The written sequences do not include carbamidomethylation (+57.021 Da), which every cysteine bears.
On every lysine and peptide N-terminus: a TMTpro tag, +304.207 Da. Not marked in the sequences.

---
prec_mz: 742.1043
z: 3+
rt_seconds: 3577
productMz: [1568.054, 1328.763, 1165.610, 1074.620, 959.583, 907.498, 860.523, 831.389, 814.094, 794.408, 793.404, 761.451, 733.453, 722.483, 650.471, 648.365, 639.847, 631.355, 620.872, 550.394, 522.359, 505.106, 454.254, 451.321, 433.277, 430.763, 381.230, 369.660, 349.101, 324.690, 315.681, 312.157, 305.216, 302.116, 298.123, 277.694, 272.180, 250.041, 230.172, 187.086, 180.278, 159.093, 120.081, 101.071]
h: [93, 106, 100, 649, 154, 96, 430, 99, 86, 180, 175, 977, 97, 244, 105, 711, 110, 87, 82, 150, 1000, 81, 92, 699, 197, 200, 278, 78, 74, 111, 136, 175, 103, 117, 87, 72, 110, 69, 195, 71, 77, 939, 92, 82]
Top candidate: QSQLVVDWLESIAK
Estimated confidence: 0.99
Molecular formula: C89[13C]14H168N20[15N]4O29 | Theoretical neutral mass: 2223.2760 Da | Mass error: +6.8 ppm | Share of listed intensity explained: 65% | Bonds covered: 9 of 13 | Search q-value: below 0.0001 | Protein: Nuclear pore complex protein Nup107 (Nup107, Q8BH74) | Position in protein: 266-279 | Protein's organism: Mus musculus | Observed mass: 2223.291 Da | Order not shown by the fragments: S2-Q3, W8-E10, S11-I12
Assigned peaks: 101.071 immonium Q; 159.093 immonium W; 302.116 internal-DW; 305.216 intact tag; 433.277 b1; 451.321 y1; 522.359 y2; 648.365 b3; 722.483 y4; 733.453 a4; 761.451 b4; 860.523 b5; 959.583 b6; 1074.620 b7

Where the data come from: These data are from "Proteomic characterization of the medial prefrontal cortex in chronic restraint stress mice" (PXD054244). Species of origin: Mus musculus. Sample conditions: material: medial prefrontal cortex. enzyme=trypsin. Tandem mass spectra were obtained on Orbitrap Fusion Lumos.